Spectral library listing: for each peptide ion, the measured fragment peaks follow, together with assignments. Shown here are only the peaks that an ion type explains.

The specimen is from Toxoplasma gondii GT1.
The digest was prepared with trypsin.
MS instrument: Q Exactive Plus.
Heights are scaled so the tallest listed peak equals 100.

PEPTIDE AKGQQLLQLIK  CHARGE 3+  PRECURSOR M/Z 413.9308
(86.097 100) imm L/I
(101.071 10) imm Q
(120.081 27) b3-H2O^2
(129.102 31) y1-H2O
(130.086 9) y1-NH3
(147.113 25) y1
(183.112 7) b2-NH3
(200.139 7) b2
(242.149 16) int(QL)
(260.197 10) y2
(355.234 18) int(QLL)
(373.281 8) y3
(385.218 6) b4
(442.240 11) int(KGQQ)
(483.328 7) y4-H2O
(484.317 11) y4-NH3
(496.252 7) b5-NH3
(501.340 10) y4
(513.274 9) b5
(614.422 19) y5
(626.356 5) b6
ID confidence: very strong, 99%